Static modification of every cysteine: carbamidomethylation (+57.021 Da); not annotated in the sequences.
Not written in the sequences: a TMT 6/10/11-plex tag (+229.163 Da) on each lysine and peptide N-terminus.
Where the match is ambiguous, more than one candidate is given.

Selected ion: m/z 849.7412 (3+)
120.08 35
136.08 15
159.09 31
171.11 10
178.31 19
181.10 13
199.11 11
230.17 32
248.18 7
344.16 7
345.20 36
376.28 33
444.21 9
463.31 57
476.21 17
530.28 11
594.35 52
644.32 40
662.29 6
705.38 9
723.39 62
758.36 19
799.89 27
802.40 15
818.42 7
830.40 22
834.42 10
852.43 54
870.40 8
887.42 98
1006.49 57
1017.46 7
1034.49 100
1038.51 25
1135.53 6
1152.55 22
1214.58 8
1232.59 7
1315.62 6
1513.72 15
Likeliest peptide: N[Deamidated]GQNWGFPTYNWEEMSK, 0.99
Chemical formula: C110[13C]8H165N25[15N]2O34S; Precursor error: +3.0 ppm; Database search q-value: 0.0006
Peaks accounted for:
120.08 35 Imm-F
136.08 15 Imm-Y
159.09 31 Imm-W
171.11 10 internal PT-CO
178.31 19 ?
181.10 13 internal PT-H2O
199.11 11 internal PT
230.17 32 intact tag
248.18 7 ?
344.16 7 ?
345.20 36 b1
376.28 33 y1
444.21 9 ?
463.31 57 y2
476.21 17 internal PTYN
530.28 11 b3
594.35 52 y3
644.32 40 b4
662.29 6 internal PTYNW
705.38 9 y4-H2O
723.39 62 y4
758.36 19 ?
799.89 27 ?
802.40 15 a5
818.42 7 ?
830.40 22 b5
834.42 10 y5-H2O
852.43 54 y5
870.40 8 b6-NH3
887.42 98 b6
1006.49 57 a7
1017.46 7 b7-NH3
1034.49 100 b7
1038.51 25 y6
1135.53 6 y7-NH3
1152.55 22 y7
1214.58 8 b9-H2O
1232.59 7 b9
1315.62 6 y8
1513.72 15 y10

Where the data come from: The sample under study is from Arabidopsis thaliana. Recorded for this sample: strain: Col-4; material: seedlings; genotype: wild type; medium: half-strength Murashige and Skoog, 1% sucrose, agar; fraction: 5. Proteolytic enzyme: trypsin. Instrument: Orbitrap Fusion Lumos; fragmentation: HCD.